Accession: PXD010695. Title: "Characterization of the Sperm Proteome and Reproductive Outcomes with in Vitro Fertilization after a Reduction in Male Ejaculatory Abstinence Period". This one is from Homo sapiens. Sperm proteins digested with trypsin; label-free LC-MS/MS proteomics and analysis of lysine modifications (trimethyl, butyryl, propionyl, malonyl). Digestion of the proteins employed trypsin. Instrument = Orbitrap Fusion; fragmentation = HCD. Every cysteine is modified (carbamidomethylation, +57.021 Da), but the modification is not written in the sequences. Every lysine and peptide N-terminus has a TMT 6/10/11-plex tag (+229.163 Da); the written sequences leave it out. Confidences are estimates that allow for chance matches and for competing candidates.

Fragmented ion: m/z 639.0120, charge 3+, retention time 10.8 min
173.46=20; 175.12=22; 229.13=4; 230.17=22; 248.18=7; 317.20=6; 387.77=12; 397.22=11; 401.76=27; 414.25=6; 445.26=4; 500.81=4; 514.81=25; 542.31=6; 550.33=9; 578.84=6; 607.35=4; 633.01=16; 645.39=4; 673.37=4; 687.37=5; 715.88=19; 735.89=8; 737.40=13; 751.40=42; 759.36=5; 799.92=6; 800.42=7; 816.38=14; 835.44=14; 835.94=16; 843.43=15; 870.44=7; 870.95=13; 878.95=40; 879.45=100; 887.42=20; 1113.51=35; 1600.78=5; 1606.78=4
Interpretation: SQKPEAGGCGAPAAR
P(correct): 0.99
Not ruled out: nothing close
Modified residues: only the fixed ones; Precursor mass error: -0.3 ppm; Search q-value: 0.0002; Protein: TBC1 domain family member 4 (TBC1D4, O60343); Location: 66-80; Organism: Homo sapiens
Interpreted peaks:
- y1, 175.12
- y2-NH3, 229.13
- cleaved tag, 230.17
- b1, 317.20
- y4-NH3, 397.22
- b3++, 401.76
- y4, 414.25
- b2, 445.26
- b5++, 514.81
- y6, 542.31
- b6++, 550.33
- b7++, 578.84
- b8++, 607.35
- parent-H2O+++, 633.01
- b9++, 687.37
- b10++, 715.88
- y13++, 735.89
- b11++, 751.40
- y8, 759.36
- b12++, 799.92
- b12++ iso1, 800.42
- y9, 816.38
- b13++, 835.44
- b13++ iso1, 835.94
- b14++, 870.95
- y10, 887.42
- y12, 1113.51